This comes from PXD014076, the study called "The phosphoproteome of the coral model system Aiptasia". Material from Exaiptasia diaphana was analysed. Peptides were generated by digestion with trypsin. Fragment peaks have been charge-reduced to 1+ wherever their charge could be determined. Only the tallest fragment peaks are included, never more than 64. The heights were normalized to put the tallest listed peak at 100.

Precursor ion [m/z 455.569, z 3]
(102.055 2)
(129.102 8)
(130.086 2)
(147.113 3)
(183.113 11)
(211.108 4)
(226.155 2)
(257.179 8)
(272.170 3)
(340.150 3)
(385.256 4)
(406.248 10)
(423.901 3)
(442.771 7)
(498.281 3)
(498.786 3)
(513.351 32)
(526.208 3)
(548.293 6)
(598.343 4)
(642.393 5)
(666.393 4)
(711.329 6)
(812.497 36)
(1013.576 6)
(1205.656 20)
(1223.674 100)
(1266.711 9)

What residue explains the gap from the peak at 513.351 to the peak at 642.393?
A gap of 129.042 fits glutamate (E), residue mass 129.043.

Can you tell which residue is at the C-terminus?
Lysine, symbol K.

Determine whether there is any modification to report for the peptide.
The answer is yes: phosphorylation on S2.

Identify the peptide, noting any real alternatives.
AS[Phospho]LENKEPLRK [confident, 99%]

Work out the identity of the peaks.
| m/z | ion |
|---|---|
| 147.113 | y_1 +K |
| 513.351 | y_4 +PLR |
| 257.179 | y_4++ |
| 642.393 | y_5 +E |
| 442.771 | y_7++ +NK |
| 1013.576 | y_8 +E |
| 129.102 | y_1-H2O |
| 130.086 | y_1-NH3 |
| 498.281 | y_8-H2O++ |
| 598.343 | y_10-H3PO4++ |
| 102.055 | immonium E |
| 498.786 | y_8-H2O++ M+1 |

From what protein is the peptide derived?
Uncharacterized protein (A0A913YS15), residues 1766 to 1776; number of other genes with the same peptide: 1.